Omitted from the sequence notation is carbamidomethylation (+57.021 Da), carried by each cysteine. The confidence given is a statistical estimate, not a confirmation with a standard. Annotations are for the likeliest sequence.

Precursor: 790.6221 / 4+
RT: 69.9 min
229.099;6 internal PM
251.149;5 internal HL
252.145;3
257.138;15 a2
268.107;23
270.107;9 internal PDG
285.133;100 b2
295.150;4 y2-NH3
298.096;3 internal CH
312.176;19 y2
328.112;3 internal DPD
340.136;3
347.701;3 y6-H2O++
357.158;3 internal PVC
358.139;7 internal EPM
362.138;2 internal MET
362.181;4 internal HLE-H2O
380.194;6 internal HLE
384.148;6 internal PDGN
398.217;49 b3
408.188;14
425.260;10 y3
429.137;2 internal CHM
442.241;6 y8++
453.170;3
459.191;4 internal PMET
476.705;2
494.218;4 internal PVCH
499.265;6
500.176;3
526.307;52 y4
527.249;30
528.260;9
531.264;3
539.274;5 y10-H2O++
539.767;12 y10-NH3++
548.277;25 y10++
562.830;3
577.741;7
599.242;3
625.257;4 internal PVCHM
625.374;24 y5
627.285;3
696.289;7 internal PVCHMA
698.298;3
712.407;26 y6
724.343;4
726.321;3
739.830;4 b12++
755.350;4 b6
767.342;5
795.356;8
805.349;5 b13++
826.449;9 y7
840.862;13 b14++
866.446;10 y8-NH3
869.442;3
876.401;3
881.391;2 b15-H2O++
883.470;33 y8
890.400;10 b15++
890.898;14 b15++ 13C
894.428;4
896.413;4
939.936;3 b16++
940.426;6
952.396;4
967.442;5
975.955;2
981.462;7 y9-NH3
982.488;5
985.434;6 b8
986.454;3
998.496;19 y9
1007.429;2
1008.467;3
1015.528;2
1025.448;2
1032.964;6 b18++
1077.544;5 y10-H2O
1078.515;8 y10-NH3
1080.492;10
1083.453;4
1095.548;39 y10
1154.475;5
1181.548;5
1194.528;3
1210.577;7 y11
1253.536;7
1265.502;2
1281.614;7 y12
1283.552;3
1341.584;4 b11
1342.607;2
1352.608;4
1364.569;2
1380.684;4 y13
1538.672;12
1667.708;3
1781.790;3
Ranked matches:
- FHLEPMETPVCHMAVVADPDGNSVTIHR (confidence 99%)
Modifications: only the fixed ones | Elemental formula: C136H211N39O42S3 | Calculated mass: 3158.4736 Da | Intensity explained: 72% | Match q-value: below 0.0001 | Precursor neutral mass: 3158.459 Da

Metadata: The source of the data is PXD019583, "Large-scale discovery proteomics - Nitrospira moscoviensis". Taxon: Nitrospira moscoviensis. Conditions of this sample: run type: fraction series; strain: M-1; genome: NZ_CP011801.1; material: cells; medium: NOB mineral salts medium with nitrite; setting: membrane bioreactor, steady state; extract: soluble protein fraction, high pH reversed-phase fractionated; fraction: high pH fraction 6. Proteolytic enzyme: trypsin. Acquired on Q Exactive.